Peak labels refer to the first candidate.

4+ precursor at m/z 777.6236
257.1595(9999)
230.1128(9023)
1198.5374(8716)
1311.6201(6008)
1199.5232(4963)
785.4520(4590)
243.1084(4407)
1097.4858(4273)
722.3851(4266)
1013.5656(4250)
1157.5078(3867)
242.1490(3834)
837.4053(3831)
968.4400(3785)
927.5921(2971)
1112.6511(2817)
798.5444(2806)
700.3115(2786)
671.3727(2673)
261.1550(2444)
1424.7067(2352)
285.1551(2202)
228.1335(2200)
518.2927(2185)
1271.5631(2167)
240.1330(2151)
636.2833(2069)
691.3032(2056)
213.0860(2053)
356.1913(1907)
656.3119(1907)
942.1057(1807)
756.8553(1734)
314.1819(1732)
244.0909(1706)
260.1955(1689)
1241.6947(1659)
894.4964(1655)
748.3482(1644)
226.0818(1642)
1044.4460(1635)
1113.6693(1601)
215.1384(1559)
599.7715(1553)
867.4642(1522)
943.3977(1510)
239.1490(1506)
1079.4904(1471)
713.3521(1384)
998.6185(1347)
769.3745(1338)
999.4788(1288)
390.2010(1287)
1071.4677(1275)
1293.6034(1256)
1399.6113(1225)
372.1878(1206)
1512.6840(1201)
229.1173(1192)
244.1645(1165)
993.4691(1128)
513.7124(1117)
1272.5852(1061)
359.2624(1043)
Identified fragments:
int. AGV: 228.1335
a(4): 257.1595
y(2): 261.1550
b(4): 285.1551
int. LNQ: 356.1913
y(3)-H2O: 372.1878
y(3): 390.2010
y(4): 518.2927
y(10) 2+: 599.7715
y(11) 2+: 656.3119
y(18) 3+: 713.3521
y(6): 722.3851
y(7): 837.4053
y(8): 968.4400
y(9)-H2O: 1079.4904
y(9): 1097.4858
y(10): 1198.5374
y(11)-H2O: 1293.6034
y(11): 1311.6201
y(12): 1424.7067
Peptide candidates:
1. GAGVGGGNDEREQTLNQLLTEMDGFKENK [90%]
Modifications: none | Formula: C128H207N39O49S | Matched intensity: 39% | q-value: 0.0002 | From protein: ATP-dependent zinc metalloprotease FtsH (ftsH, A0A6B9XNC3) | Precursor neutral mass: 3106.465 Da

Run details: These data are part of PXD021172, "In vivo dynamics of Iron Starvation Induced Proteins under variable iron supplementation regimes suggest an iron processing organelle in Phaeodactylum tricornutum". Sample origin: Phaeodactylum tricornutum. Conditions of this sample: material: cells. Enzyme: trypsin. The mass spectrometer was Q Exactive Plus.